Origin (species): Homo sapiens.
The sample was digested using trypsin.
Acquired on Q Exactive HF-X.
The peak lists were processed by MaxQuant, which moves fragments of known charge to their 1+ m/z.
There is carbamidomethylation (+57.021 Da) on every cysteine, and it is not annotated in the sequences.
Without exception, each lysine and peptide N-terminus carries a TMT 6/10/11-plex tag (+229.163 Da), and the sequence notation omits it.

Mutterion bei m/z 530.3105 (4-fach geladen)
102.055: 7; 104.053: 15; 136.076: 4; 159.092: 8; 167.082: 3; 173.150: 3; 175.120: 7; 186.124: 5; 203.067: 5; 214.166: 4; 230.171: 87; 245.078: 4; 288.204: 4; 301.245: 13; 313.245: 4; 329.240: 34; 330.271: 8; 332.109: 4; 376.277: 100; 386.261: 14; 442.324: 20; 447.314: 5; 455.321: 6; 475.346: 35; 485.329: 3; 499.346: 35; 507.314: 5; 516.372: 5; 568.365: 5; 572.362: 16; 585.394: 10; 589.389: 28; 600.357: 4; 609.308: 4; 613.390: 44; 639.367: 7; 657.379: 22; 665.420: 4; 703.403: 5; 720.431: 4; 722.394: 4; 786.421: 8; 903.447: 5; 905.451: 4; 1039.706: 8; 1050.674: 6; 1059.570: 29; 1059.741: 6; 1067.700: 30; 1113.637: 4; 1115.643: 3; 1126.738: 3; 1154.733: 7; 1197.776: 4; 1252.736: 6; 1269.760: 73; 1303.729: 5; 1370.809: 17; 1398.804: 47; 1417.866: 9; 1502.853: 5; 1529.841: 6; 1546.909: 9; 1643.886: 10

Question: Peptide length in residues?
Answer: The peptide has 13 residues.

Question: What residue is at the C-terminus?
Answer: Lysine, K.

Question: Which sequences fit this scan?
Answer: VLGNPKSDEMNVK 99%

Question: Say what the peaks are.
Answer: 102.06 immonium E | 104.05 immonium M | 203.07 internal-SD | 230.17 tag ion | 245.08 internal-DE | 301.25 a1 | 329.24 b1 | 332.11 internal-SDE | 376.28 y1 | 442.32 b2 | 455.32 internal-PK | 475.35 y2 | 499.35 b3 | 572.36 y3-NH3 | 585.39 a4 | 589.39 y3 | 613.39 b4 | 657.38 internal-PKSD | 703.40 y4-NH3 | 720.43 y4 | 786.42 internal-PKSDE | 1039.71 a6 | 1050.67 b6-NH3 | 1067.70 b6 | 1126.74 a7 | 1154.73 b7 | 1252.74 b8-NH3 | 1269.76 b8 | 1370.81 a9 | 1398.80 b9 | 1529.84 b10 | 1643.89 b11